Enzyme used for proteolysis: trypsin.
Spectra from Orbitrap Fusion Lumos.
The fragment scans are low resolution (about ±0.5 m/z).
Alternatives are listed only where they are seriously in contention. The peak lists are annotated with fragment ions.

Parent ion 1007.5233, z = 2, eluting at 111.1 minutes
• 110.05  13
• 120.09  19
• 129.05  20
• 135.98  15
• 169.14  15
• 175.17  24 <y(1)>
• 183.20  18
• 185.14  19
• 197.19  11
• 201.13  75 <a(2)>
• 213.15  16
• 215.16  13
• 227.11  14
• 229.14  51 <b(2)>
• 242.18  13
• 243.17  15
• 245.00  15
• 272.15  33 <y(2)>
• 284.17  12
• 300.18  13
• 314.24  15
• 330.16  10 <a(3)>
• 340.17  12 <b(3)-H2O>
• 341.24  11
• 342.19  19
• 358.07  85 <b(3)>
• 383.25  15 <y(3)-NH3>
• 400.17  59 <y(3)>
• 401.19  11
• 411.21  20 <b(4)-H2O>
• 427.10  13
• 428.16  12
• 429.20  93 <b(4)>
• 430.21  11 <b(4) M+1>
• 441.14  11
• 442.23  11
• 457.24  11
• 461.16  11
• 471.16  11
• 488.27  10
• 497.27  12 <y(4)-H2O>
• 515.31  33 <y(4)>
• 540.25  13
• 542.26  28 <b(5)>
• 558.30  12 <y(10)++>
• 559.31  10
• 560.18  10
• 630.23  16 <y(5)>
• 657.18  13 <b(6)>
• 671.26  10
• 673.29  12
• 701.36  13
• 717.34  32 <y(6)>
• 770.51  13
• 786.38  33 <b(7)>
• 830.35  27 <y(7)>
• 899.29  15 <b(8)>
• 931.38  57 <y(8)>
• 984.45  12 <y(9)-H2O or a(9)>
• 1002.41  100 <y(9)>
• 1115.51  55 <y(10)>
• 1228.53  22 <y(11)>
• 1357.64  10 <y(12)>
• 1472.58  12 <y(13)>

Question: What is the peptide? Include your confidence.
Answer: DIEALDELLATLSDDKPR
ID confidence: secure, 99%

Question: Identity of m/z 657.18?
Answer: The ion at m/z 657.18 is b(6), corresponding to the first 6 residues (DIEALD), charge 1+.

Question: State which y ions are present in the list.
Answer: y1, y2, y3, y4, y5, y6, y7, y8, y9, y10, y11, y12 and y13.